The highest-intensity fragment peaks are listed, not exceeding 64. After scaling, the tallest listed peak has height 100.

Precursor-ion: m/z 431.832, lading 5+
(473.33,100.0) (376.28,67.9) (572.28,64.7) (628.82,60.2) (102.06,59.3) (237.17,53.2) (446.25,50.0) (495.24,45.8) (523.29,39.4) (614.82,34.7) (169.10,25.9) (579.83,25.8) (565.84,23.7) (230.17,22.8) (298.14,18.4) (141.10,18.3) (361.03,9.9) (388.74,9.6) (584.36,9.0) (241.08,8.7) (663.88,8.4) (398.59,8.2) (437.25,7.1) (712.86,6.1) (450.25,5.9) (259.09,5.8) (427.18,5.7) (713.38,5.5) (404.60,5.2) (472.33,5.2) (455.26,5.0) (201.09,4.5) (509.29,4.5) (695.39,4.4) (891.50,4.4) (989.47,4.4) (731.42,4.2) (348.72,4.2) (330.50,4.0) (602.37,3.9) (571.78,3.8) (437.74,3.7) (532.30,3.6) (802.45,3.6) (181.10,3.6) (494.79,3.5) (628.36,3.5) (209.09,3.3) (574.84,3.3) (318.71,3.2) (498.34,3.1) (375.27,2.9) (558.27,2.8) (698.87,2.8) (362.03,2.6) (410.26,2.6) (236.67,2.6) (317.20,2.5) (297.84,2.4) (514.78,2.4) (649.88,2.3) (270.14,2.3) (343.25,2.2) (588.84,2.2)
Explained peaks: 376.28 is y1, 473.33 is y2, 237.17 is y2^2, 602.37 is y3, 731.42 is y4, 802.45 is y5, 450.25 is y6^2, 343.25 is b1, 318.71 is b3^2, 989.47 is b6, 495.24 is b6^2, 330.50 is b6^3, 572.28 is b8^2, 628.82 is b9^2, 712.86 is b11^2, 584.36 is y3-18, 388.74 is b5-98^2, 891.50 is b6-98, 446.25 is b6-98^2, 523.29 is b8-98^2, 579.83 is b9-98^2, 628.36 is b10-98^2, 663.88 is b11-98^2, 141.10 is int. PA-28, 169.10 is int. PA, 201.09 is int. AE, 241.08 is int. EE-18, 259.09 is int. EE, 298.14 is int. PAE, 427.18 is int. PAEE, 102.06 is imm E, 230.17 is tag ion
Best candidate: (+229.16)-IHRAS(+79.97)DPGLPAEEPK(+229.16)
Estimated confidence: 0.99
Close rivals: none
PTMs: a TMT 6/10/11-plex tag on the N-terminus, phosphorylation on S5 and a TMT 6/10/11-plex tag on K15
Chemical formula: C86[13C]8H154N23[15N]2O30P
Monoisotopic mass: 2154.1240 Da
Protein's organism: Mus musculus
Observed mass: 2154.124 Da

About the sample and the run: Sample from Mus musculus. Recorded for this sample: material: liver; extract: phosphopeptides (IMAC enrichment). Enzyme: trypsin. Instrument and fragmentation method: Q Exactive Plus, HCD.